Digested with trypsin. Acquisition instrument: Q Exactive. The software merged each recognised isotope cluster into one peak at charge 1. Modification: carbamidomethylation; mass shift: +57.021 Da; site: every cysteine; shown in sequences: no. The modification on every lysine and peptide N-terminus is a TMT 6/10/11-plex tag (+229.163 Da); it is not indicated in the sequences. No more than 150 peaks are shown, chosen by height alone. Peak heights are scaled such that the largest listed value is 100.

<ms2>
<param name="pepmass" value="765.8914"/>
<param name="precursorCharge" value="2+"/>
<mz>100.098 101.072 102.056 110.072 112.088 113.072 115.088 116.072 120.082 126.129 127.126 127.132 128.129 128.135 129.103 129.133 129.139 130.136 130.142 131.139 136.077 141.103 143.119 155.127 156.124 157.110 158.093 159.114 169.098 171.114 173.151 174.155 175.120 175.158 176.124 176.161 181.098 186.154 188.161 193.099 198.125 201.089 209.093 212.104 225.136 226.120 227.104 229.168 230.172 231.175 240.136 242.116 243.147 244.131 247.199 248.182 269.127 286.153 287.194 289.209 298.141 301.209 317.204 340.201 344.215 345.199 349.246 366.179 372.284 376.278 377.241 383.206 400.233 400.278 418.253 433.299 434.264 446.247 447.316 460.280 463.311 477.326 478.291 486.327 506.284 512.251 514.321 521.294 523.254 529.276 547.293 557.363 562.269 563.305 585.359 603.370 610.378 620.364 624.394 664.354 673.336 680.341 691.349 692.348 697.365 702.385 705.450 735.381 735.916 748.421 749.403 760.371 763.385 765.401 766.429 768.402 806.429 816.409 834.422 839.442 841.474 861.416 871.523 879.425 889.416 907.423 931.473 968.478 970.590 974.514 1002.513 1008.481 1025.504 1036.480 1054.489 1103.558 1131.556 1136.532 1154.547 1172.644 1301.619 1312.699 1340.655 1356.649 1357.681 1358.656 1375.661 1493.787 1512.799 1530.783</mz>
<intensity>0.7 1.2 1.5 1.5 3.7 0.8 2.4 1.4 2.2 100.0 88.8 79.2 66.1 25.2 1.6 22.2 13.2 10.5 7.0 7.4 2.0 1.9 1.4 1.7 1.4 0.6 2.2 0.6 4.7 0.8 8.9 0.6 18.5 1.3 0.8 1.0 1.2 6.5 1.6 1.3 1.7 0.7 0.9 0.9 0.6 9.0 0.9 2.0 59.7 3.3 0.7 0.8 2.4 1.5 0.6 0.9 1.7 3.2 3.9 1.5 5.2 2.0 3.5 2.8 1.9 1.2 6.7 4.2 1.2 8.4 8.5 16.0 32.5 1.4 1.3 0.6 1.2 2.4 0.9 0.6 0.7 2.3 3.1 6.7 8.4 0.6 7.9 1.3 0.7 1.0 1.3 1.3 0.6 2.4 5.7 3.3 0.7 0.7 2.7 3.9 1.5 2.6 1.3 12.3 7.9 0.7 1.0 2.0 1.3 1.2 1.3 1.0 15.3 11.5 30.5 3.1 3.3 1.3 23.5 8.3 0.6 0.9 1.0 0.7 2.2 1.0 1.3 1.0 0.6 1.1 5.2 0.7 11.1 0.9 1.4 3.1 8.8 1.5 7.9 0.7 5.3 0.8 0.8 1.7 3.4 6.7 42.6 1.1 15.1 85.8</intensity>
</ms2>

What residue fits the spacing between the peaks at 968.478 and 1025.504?
Spacing 57.026 -> glycine (G), residue mass 57.021.

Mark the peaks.
101.07 = Imm-Q, 102.06 = Imm-E, 112.09 = Imm-R-NH3, 120.08 = Imm-F, 126.13 = tag reporter, 127.13 = tag reporter, 127.13 = tag reporter, 128.13 = tag reporter, 128.14 = tag reporter, 129.13 = tag reporter, 129.14 = tag reporter, 130.14 = tag reporter, 130.14 = tag reporter, 131.14 = tag reporter, 157.11 = y1-H2O+, 158.09 = y1-NH3+, 175.12 = y1+, 176.12 = y1+ isotope, 230.17 = whole tag, 231.18 = whole tag isotope, 240.14 = AAP internal, 286.15 = y2-NH3+, 298.14 = PAE internal, 349.25 = a1+, 377.24 = b1+, 383.21 = y3-NH3+, 400.23 = y3+, 478.29 = a2+, 506.28 = b2+, 512.25 = y4-NH3+, 523.25 = PAEPQ internal, 529.28 = y4+, 563.31 = b3+, 664.35 = a4+, 680.34 = y6-NH3+, 692.35 = b4+, 697.37 = y6+, 763.39 = b5+, 768.40 = y7+, 806.43 = a6+, 816.41 = b6-H2O+, 834.42 = b6+, 839.44 = y8+, 931.47 = b7+, 968.48 = y9+, 974.51 = a8+, 1002.51 = b8+, 1008.48 = y10-NH3+, 1025.50 = y10+, 1103.56 = a9+, 1131.56 = b9+, 1136.53 = y11-H2O+, 1154.55 = y11+, 1530.78 = p+

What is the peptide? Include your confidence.
* FEGEAAPAEPQR (confidence 0.99)

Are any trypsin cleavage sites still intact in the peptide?
None were missed.

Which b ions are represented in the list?
b1, b2, b3, b4, b5, b6, b7, b8 and b9.

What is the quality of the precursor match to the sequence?
m/z calculated: 765.8911. Resulting error: +0.3 ppm.

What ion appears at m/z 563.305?
The signal at m/z 563.305 corresponds to b3+, namely the first 3 residues (FEG), charge 1+.